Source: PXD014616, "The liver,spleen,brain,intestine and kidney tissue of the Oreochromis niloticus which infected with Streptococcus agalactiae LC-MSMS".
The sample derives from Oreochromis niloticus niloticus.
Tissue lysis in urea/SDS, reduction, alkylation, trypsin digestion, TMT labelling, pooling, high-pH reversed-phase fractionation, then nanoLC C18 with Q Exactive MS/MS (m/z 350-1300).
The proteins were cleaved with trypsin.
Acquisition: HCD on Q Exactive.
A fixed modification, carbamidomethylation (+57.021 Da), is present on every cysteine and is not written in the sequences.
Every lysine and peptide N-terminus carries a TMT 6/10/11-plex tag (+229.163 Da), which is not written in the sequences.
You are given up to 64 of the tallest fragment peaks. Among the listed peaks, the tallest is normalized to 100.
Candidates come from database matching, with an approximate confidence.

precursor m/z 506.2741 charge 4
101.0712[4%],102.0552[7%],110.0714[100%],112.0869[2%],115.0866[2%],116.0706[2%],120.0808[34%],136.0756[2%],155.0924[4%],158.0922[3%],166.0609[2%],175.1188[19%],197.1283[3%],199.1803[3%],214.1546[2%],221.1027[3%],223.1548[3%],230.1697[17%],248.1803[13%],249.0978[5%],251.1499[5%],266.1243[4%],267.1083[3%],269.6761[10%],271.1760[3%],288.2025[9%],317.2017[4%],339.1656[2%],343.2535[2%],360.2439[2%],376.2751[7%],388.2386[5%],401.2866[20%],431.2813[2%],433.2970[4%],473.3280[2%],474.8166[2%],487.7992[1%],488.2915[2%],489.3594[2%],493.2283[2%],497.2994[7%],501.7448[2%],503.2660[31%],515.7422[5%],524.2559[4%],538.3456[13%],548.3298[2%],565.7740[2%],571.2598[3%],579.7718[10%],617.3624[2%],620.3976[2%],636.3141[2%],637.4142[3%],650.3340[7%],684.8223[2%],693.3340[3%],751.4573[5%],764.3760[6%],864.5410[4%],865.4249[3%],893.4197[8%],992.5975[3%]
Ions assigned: 175.1188 -> y1 +R | 288.2025 -> y2 +L | 401.2866 -> y3 +L | 538.3456 -> y4 +H | 269.6761 -> y4^2 | 637.4142 -> y5 +V | 751.4573 -> y6 +N | 864.5410 -> y7 +L | 992.5975 -> y8 +Q | 317.2017 -> b1 +S | 388.2386 -> b2 +A | 503.2660 -> b3 +D | 650.3340 -> b4 +F | 764.3760 -> b5 +N | 893.4197 -> b6 +E | 515.7422 -> b7^2 +H | 579.7718 -> b8^2 +Q | 636.3141 -> b9^2 +L | 693.3340 -> b10^2 +N | 158.0922 -> y1-17 | 271.1760 -> y2-17 | 488.2915 -> y8-17^2 | 571.2598 -> b8-17^2 | 684.8223 -> b10-17^2 | 360.2439 -> a2 | 865.4249 -> a6 | 223.1548 -> internal HL-28 | 249.0978 -> internal EH-18 | 251.1499 -> internal HL | 266.1243 -> internal HQ | 267.1083 -> internal EH | 101.0712 -> imm(Q) | 102.0552 -> imm(E) | 110.0714 -> imm(H) | 112.0869 -> imm(R-17) | 120.0808 -> imm(F) | 230.1697 -> whole tag
Best match: SADFNEHQLNVHLLR
How sure: 0.99
Elemental formula: C86[13C]4H141N26[15N]O26
Monoisotopic mass: 2021.0646 Da
Explained intensity: 82%
Backbone bonds with an ion: 14 of 14
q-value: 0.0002
From protein: Arachidonate 12-lipoxygenase, 12R-type (LOC100706043, A0A669DJT9)
Precursor neutral mass: 2021.067 Da
Order not shown by the fragments: none